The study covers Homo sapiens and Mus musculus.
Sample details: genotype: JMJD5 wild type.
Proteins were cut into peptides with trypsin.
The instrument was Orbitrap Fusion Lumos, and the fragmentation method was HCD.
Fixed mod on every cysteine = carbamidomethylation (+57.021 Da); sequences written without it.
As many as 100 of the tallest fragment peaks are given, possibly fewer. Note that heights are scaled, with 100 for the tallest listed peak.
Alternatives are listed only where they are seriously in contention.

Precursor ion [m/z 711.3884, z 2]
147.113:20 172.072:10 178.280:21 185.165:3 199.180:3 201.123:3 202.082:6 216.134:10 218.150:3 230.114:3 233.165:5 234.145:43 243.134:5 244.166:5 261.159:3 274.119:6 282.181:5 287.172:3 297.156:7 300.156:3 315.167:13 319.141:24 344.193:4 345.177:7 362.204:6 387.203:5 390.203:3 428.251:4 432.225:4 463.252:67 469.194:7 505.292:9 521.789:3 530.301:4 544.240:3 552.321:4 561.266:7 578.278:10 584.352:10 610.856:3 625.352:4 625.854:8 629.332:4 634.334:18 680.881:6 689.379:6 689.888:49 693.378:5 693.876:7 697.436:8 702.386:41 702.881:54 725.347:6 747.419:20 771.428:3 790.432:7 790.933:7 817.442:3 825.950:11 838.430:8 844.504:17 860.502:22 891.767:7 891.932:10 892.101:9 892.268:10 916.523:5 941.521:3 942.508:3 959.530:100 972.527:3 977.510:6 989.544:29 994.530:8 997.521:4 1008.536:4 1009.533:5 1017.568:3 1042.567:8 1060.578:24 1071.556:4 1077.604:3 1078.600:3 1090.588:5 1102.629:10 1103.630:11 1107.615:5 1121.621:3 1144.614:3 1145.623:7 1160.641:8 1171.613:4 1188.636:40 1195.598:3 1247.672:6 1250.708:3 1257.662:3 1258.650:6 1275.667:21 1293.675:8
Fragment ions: 147.113: y1 | 202.082: b2 | 216.134: y2-H2O | 230.114: int(TQ) | 233.165: int(LF-CO) | 234.145: y2 | 261.159: int(LF) | 287.172: a3 | 297.156: b3-H2O | 315.167: b3 | 344.193: y3-H2O | 345.177: y3-NH3 | 362.204: y3 | 428.251: b4 | 463.252: y4 | 521.789: b9-H2O(2+) | 578.278: y5 | 584.352: b5 | 610.856: y10(2+) | 629.332: b11-H2O(2+) | 697.436: b6 | 702.386: precursor-H2O(2+) | 702.881: precursor-NH3(2+) | 725.347: y6 | 838.430: y7 | 844.504: b7 | 941.521: b8-H2O | 942.508: b8-NH3 | 959.530: b8 | 977.510: y8-NH3 | 994.530: y8 | 1042.567: b9-H2O | 1060.578: b9 | 1090.588: y9-NH3 | 1107.615: y9 | 1160.641: a10 | 1171.613: b10-NH3 | 1188.636: b10 | 1247.672: a11 | 1257.662: b11-H2O | 1258.650: b11-NH3 | 1275.667: b11
Best candidate: [+43.0058]-GTLIRLFDTQSK [strong]
Precursor mass error: -3.6 ppm
Cleavages seen: 10 of 11
Measured neutral mass: 1420.762 Da
Residues whose order the peaks leave open: G1-T2